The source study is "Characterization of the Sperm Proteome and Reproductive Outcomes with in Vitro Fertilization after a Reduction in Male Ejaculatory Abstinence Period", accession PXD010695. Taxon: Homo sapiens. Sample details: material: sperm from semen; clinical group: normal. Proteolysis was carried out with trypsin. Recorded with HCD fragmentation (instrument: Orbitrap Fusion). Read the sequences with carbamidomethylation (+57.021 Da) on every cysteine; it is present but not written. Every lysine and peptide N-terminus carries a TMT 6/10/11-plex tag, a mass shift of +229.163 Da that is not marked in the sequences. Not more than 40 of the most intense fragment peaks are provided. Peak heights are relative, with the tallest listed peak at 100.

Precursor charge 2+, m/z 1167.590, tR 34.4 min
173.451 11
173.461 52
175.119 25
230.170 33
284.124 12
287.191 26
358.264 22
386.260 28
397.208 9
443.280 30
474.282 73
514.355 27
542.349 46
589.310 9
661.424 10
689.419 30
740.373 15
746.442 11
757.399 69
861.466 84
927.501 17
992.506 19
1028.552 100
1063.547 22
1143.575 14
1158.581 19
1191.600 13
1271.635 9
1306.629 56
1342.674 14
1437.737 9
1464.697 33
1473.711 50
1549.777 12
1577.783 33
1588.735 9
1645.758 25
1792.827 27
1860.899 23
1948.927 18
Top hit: GVGVFGDMAQDTGIPADIWR, 99%
PTMs: only the fixed ones; Monoisotopic mass: 2333.1677 Da; Share of listed intensity explained: 94%; Observed mass: 2333.165 Da
Interpreted peaks:
175.119  y1
230.170  tag ion
284.124  int. PAD
287.191  b1
358.264  a2
386.260  b2
397.208  int. IPAD
443.280  b3
474.282  y3
514.355  a4
542.349  b4
589.310  y4
661.424  a5
689.419  b5
740.373  y6-NH3
746.442  b6
757.399  y6
861.466  b7
927.501  y8
992.506  b8
1028.552  y9
1063.547  b9
1143.575  y10
1158.581  precursor-H2O²⁺
1191.600  b10
1271.635  y11
1306.629  b11
1342.674  y12
1464.697  b13
1473.711  y13
1549.777  a14
1577.783  b14
1588.735  y14
1645.758  y15
1792.827  y16
1860.899  b17
1948.927  y18